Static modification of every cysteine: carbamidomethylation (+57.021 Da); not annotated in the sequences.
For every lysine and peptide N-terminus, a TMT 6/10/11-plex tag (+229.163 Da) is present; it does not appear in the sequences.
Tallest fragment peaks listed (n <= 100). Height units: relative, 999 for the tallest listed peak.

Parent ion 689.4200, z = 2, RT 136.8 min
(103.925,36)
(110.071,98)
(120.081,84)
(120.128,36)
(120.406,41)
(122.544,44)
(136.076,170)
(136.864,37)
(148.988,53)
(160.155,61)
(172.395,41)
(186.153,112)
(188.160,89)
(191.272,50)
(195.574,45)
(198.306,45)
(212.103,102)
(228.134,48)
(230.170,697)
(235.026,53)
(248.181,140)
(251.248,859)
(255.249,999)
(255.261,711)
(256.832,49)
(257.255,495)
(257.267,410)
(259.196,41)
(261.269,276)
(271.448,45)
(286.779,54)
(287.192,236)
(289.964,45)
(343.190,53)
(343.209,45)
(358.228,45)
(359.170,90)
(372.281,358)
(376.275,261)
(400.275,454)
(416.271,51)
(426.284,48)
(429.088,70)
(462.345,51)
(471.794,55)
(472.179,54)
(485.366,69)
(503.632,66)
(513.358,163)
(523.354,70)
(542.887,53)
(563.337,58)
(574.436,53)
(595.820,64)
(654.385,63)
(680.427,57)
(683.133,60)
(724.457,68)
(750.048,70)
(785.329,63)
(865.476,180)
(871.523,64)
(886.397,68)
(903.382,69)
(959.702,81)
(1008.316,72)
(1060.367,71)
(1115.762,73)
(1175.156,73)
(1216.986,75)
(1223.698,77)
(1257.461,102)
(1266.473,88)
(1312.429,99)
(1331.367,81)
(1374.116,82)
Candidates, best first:
  GILPNFMK (prob. 98%)
Mods: only the fixed ones; Chemical formula: C59[13C]8H110N12[15N]2O14S; Theoretical neutral mass: 1376.8256 Da; Precursor error: -0.1 ppm; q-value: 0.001
Identified fragments:
y1 376.28
y3 654.39
y5 865.48
b1 287.19
b2 400.28
b3 513.36
b5 724.46
b6 871.52
a1 259.20
a2 372.28
a3 485.37
int PNF 359.17
imm. F 120.08
intact tag 230.17

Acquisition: Taxonomy: Cyprinodon variegatus. Recorded for this sample: run type: fraction series; material: liver; sex: male; TMT mix: 5 ethinyl estradiol 100 ng/L pools and 5 solvent control (DMSO) pools; time: 7 days exposure. The sample was digested using trypsin. Which instrument? LTQ Orbitrap Elite.